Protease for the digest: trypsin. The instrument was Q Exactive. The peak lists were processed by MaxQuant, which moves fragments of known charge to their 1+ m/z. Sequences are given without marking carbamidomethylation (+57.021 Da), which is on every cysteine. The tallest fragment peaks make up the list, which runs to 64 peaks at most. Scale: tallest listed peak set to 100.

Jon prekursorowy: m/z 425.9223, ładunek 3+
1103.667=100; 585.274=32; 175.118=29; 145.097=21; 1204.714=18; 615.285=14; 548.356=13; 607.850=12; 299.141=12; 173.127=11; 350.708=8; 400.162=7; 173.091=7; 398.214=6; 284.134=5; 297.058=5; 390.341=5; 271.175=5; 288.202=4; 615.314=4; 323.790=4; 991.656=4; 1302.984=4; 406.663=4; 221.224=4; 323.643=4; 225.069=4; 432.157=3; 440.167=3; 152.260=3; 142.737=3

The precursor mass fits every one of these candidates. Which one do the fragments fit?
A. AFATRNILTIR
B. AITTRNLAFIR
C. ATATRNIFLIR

C, which is ATATRNIFLIR. Ion types: b and y; matched: 3 for A, 3 for B and 7 for C.

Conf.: firm
Peaks accounted for: 145.097 [a2]; 173.091 [b2]; 175.118 [y1]; 271.175 [y2-NH3]; 288.202 [y2]; 548.356 [y4]; 615.314 [b6]; 1103.667 [y9]; 1204.714 [y10]